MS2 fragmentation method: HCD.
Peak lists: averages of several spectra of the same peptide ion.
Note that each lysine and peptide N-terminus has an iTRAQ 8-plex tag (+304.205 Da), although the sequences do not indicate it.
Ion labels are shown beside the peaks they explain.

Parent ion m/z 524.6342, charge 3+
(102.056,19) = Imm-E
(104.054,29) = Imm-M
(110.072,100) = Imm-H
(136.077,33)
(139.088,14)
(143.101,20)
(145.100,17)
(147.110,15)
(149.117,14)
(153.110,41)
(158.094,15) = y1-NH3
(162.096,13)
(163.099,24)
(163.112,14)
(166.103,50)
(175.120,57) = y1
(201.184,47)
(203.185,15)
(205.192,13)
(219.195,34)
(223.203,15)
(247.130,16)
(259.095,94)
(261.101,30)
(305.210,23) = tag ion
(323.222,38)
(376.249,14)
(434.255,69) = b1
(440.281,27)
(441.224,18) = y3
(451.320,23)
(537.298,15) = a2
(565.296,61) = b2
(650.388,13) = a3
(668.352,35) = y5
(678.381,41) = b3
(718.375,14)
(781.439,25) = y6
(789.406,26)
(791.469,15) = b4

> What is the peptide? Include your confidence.
EMLLINLHER, 99%

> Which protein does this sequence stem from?
Formate hydrogenlyase transcriptional activator FhlA (fhlA, P19323), residues 270 to 279.